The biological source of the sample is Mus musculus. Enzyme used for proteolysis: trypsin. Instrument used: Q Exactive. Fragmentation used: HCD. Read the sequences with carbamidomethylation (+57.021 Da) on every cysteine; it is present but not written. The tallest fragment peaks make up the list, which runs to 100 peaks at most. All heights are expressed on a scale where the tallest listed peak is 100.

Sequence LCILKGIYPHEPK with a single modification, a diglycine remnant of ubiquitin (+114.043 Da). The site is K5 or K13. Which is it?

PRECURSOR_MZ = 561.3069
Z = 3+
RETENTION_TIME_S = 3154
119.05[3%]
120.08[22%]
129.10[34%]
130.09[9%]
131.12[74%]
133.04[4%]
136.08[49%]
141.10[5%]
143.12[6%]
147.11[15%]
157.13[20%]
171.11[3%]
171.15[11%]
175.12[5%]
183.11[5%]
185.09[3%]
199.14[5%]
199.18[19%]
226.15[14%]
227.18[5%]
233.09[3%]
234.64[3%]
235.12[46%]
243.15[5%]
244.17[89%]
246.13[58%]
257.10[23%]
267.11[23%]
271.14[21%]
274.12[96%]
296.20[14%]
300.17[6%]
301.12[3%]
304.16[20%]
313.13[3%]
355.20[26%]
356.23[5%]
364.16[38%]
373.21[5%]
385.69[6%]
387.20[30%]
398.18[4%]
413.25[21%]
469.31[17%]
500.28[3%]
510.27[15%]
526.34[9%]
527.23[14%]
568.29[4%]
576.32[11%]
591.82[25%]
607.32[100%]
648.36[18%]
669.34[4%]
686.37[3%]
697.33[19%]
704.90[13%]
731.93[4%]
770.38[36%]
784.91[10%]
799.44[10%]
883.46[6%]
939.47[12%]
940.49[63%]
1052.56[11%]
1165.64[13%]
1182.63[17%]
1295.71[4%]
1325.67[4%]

When tested against y2 at 244.17, y5 at 607.32 and y8 at 940.49, the placement at K5 holds and the placement at K13 does not. The residue carrying it is K5: LCILK[+114.0429]GIYPHEPK.

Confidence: confident
Fragment annotation: 607.32 y5, 274.12 b2, 244.17 y2, 940.49 y8, 246.13 a2, 136.08 Y immonium, 235.12 internal-PH, 364.16 internal-PHE, 770.38 y6, 129.10 y1-H2O, 387.20 b3, 355.20 y3-H2O, 591.82 y9 2+, 267.11 internal-HE, 413.25 internal-LK[+114.0429]G, 304.16 y5 2+, 199.18 internal-IL-CO, 648.36 y10 2+, 1182.63 y9, 469.31 internal-ILK[+114.0429], 510.27 y4, 147.11 y1, 226.15 y2-H2O, 527.23 internal-YPHE, 704.90 y11 2+, 576.32 internal-K[+114.0429]GIY, 784.91 y12 2+, 799.44 b6, 130.09 y1-NH3, 883.46 y7, 143.12 internal-GI-CO, 385.69 y6 2+, 300.17 internal-K[+114.0429]G, 227.18 internal-IL, 373.21 y3, 356.23 internal-LK[+114.0429], 398.18 internal-YPH, 1295.71 y10, 133.04 C(cam) immonium, 500.28 b4, 171.11 internal-GI